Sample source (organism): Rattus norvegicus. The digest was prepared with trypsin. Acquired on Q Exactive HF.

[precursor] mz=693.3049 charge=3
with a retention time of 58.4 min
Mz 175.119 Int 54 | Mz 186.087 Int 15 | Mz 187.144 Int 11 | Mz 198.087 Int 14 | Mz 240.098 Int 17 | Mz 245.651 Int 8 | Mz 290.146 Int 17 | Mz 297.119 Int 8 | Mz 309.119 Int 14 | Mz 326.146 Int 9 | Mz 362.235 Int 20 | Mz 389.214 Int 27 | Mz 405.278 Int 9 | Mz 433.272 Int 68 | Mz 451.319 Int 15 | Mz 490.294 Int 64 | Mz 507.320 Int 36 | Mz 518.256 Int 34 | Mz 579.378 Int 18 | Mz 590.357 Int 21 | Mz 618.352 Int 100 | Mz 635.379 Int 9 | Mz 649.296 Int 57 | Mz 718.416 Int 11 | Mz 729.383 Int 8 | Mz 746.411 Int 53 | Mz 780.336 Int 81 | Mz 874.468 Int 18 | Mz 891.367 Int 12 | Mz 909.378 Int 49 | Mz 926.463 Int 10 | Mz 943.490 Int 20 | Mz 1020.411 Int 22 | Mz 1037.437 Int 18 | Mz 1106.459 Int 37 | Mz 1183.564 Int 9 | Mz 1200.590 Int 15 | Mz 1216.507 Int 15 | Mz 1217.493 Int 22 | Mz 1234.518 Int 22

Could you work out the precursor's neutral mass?
2076.893 Da [(m/z − 1.00728) × 3].

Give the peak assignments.
* 175.119 = y1
* 290.146 = y2
* 389.214 = y3
* 518.256 = y4
* 649.296 = y5
* 780.336 = y6
* 909.378 = y7
* 1037.437 = y8
* 362.235 = b1
* 433.272 = b2
* 490.294 = b3
* 618.352 = b4
* 746.411 = b5
* 874.468 = b6
* 891.367 = y7-H2O
* 1020.411 = y8-NH3
* 1106.459 = y9-H3PO4
* 1234.518 = y10-H3PO4
* 729.383 = b5-NH3
* 943.490 = b7-H3PO4
* 1200.590 = b9-H3PO4
* 405.278 = a2
* 590.357 = a4
* 718.416 = a5
* 186.087 = int GQ

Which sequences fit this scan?
(tmtpro)-GAGQQQS(ph)QEMMEVDR
Probability: 99%

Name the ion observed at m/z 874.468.
Ion: b6. m/z: 874.468. Corresponds to the first 6 residues (GAGQQQ), charge 1+.